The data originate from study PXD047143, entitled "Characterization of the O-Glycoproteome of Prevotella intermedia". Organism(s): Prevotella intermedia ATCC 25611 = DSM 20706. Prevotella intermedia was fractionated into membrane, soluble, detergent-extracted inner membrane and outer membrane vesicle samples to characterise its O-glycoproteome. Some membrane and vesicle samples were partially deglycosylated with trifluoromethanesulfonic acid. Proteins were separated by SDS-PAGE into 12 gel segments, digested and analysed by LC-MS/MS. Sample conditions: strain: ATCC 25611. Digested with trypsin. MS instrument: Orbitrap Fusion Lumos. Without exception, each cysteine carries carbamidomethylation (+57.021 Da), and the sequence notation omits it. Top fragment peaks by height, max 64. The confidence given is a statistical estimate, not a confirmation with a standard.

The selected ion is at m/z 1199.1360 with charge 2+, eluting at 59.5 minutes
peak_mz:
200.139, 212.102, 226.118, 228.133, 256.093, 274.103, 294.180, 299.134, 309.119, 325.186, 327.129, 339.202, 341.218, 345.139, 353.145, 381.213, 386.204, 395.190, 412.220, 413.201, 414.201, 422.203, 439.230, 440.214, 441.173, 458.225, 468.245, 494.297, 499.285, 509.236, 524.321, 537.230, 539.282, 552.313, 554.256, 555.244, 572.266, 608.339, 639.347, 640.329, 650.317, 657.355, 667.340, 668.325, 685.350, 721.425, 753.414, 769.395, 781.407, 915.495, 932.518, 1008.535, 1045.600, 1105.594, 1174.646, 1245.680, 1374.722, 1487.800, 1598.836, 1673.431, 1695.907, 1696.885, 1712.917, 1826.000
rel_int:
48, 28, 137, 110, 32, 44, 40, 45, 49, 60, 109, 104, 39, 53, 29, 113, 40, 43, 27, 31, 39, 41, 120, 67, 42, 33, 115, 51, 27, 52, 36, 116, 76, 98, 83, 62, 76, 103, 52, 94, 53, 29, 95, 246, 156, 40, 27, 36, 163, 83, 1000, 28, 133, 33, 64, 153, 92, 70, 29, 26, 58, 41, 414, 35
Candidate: ADGTINLPQLEAEIPNINISFK
Conf.: 0.99
Elemental formula: C107H173N27O35 | Mass error: -0.5 ppm | Explained intensity: 81% | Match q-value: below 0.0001 | Taxon: Prevotella intermedia | Neutral mass: 2396.257 Da | Order taken from the database: A1-T4, P8-Q9, P15-N16, F21-K22
Labelled peaks:
| m/z | ion |
|---|---|
| 200.139 | internal IN-28 |
| 212.102 | internal PN |
| 226.118 | internal PQ |
| 228.133 | internal IN |
| 256.093 | internal DGT-18 |
| 274.103 | internal DGT |
| 294.180 | y2 |
| 325.186 | internal NLP |
| 327.129 | b4-18 |
| 339.202 | internal LPQ |
| 341.218 | internal INL |
| 345.139 | b4 |
| 381.213 | y3 |
| 386.204 | internal GTIN |
| 439.230 | internal PNIN |
| 440.214 | b5-18 |
| 458.225 | b5 |
| 468.245 | internal PQLE |
| 494.297 | y4 |
| 539.282 | internal PQLEA |
| 552.313 | internal PNINI |
| 554.256 | b6-18 |
| 555.244 | b6-17 |
| 572.266 | b6 |
| 608.339 | y5 |
| 639.347 | internal PNINIS |
| 657.355 | a7 |
| 667.340 | b7-18 |
| 668.325 | b7-17 |
| 685.350 | b7 |
| 721.425 | y6 |
| 915.495 | y8-17 |
| 932.518 | y8 |
| 1045.600 | y9 |
| 1174.646 | y10 |
| 1245.680 | y11 |
| 1374.722 | y12 |
| 1487.800 | y13 |
| 1598.836 | y14-17 |
| 1695.907 | y15-17 |
| 1712.917 | y15 |
| 1826.000 | y16 |